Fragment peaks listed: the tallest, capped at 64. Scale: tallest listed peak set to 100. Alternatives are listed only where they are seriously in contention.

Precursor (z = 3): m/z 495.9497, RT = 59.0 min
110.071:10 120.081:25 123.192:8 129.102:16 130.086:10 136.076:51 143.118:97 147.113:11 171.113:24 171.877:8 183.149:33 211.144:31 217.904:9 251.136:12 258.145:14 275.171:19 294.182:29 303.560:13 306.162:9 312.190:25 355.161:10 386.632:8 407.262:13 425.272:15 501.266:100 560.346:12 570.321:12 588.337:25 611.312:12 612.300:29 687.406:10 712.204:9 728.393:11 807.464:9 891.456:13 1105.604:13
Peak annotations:
  129.102 y_1-18
  130.086 y_1-17
  136.076 imm(Y)
  143.118 a_2
  147.113 y_1
  171.113 b_2
  183.149 int IP-28
  211.144 int IP
  251.136 y_4(2+)
  258.145 y_2-17
  275.171 y_2
  294.182 int PLT-18
  306.162 y_5-18(2+)
  312.190 int PLT
  355.161 int QPE
  501.266 y_4
  588.337 int PLTIY
  611.312 y_5-18
  612.300 y_5-17
  687.406 int PLTIYV
  728.393 y_6
  891.456 y_7
Proposed sequence: GIPLTIYVQPEQK (confidence 99%)
Mods: none
Error: +2.3 ppm
Share of listed intensity explained: 78%
Cleavages seen: 6 of 12
Organism: Bos taurus
Residues the ladder does not order: G1-I2, P3-I6, V8-Q9, P10-E11

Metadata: In terms of species, the sample is from Bos taurus. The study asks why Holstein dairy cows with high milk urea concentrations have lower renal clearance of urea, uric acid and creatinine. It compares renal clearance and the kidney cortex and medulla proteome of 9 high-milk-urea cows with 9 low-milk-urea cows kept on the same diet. Experimental condition: strain: German Holstein; material: kidney cortex and medulla; medium: total mixed ration, 15% crude protein. Proteolysis was carried out with trypsin. The instrument in this experiment was Q Exactive HF.